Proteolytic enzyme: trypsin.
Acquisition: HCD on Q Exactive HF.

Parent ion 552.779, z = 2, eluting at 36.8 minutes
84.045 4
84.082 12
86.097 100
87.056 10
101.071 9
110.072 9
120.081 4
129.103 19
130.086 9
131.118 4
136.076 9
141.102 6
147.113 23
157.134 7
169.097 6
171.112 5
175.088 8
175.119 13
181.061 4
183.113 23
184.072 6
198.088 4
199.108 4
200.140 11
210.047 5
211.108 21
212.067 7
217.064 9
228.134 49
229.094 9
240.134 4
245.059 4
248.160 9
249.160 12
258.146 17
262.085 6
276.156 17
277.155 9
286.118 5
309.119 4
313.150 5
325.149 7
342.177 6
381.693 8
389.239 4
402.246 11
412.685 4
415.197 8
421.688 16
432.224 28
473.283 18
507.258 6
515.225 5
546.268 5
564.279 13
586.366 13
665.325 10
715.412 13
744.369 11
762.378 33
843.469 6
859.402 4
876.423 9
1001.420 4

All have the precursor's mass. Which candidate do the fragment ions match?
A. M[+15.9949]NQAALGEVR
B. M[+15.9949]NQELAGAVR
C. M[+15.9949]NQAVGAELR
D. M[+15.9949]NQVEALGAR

M[+15.9949]NQELAGAVR, listed as B.

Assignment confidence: confident, 99%
Peaks accounted for: imm. E-H2O 84.045 | imm. L/I 86.097 | imm. N 87.056 | imm. Q 101.071 | y1 175.119 | b2-CH4SO 198.088 | int. GAV 228.134 | b2-NH3 245.059 | b2 262.085 | y4 402.246 | y5 473.283 | y6 586.366 | y7 715.412 | y8 843.469